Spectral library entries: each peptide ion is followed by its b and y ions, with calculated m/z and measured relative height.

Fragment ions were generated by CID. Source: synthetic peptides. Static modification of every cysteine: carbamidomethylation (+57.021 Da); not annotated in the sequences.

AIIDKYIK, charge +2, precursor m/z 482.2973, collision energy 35
[
779.466:100 y6
390.237:76 y6 2+
666.382:36 y5
185.128:22 b2
551.355:19 y4
446.779:18 y7 2+
817.482:17 b7
423.260:9 y3
413.239:6 b4
704.398:6 b6
147.113:4 y1
298.213:3 b3
260.197:2 y2
541.334:2 b5
]

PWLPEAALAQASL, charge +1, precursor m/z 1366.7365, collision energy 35
[
1148.610:100 b11
970.520:71 y10
1077.573:63 b10
949.514:60 b9
1235.642:48 b12
878.477:39 b8
765.393:27 b7
1083.604:19 y11
694.356:14 b6
623.319:11 b5
397.223:3 b3
744.425:2 y8
494.276:1 b4
602.351:1 y6
673.388:1 y7
1269.684:1 y12
]

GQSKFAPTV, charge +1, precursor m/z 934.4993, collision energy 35
[
619.320:100 b6
548.283:22 b5
817.420:13 b8
749.419:12 y7
401.214:5 b4
662.387:5 y6
716.373:4 b7
316.187:2 y3
387.224:2 y4
]

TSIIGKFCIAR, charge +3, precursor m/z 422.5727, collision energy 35
[
539.315:100 y9 2+
482.773:78 y8 2+
189.087:17 b2
582.832:11 y10 2+
302.171:8 b3
415.255:7 b4
666.339:7 y5
397.721:5 y6 2+
519.271:4 y4
359.240:3 y3
426.231:3 y7 2+
246.156:2 y2
333.673:2 y5 2+
454.239:1 b8 2+
]

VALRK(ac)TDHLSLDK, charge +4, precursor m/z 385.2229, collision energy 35
[
480.272:100 y12 3+
456.593:90 y11 3+
171.113:5 b2
464.740:4 y8 2+
482.272:4 b8 2+
462.256:3 y4
359.545:2 b9 3+
418.898:2 y10 3+
288.174:1 y5 2+
321.851:1 b8 3+
356.229:1 b6 2+
]

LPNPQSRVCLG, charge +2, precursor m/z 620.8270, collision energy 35
[
916.467:100 y8
564.285:96 y10 2+
458.737:39 y8 2+
526.769:39 b9 2+
583.311:32 b10 2+
1030.510:31 y9
515.759:23 y9 2+
691.356:16 y6
892.500:14 b8
325.187:12 b3
604.324:10 y5
211.144:8 b2
349.154:8 y3
819.414:7 y7
793.432:6 b7
448.222:4 y4
550.298:4 b5
410.211:3 y7 2+
446.754:3 b8 2+
1052.531:3 b9
189.123:2 y2
637.330:2 b6
1127.563:2 y10
422.240:1 b4
]

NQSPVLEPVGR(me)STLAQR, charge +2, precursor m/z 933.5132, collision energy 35
[
549.823:100 y10 2+
675.378:34 y6
1098.638:33 y10
768.389:27 b7
812.462:26 y15 2+
1691.907:20 b16
902.517:18 y8
588.346:12 y5
451.762:11 y8 2+
876.492:11 y16 2+
526.262:9 b5
1191.648:8 b11
330.141:7 b3
670.886:7 y12 2+
1379.728:7 b13
1563.849:7 b15
487.299:6 y4
614.344:6 y11 2+
846.457:6 b16 2+
1492.812:6 b14
720.420:4 y13 2+
1227.680:4 y11
1278.680:4 b12
303.178:3 y2
374.215:3 y3
639.346:3 b6
845.495:3 y7
964.510:3 b9
596.328:2 b11 2+
1340.765:2 y12
1536.886:2 y14
690.367:1 b13 2+
746.910:1 b14 2+
782.428:1 b15 2+
1001.585:1 y9
1021.531:1 b10
1439.833:1 y13
1623.918:1 y15
]

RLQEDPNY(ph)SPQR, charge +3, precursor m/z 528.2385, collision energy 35
[
471.197:100 y7 2+
642.321:59 b5
548.727:52 b8 2+
487.262:30 y4
400.230:19 y3
730.292:14 y5
592.243:13 b9 2+
427.212:8 b7 2+
398.251:6 b3
200.619:4 y3 2+
370.190:4 b6 2+
303.178:3 y2
365.650:3 y5 2+
853.416:3 b7
175.119:2 y1
244.135:2 y4 2+
321.664:2 b5 2+
593.232:2 y9 2+
704.798:2 b11 2+
844.335:2 y6
941.388:2 y7
270.192:1 b2
422.671:1 y6 2+
640.769:1 b10 2+
713.804:1 y11 2+
]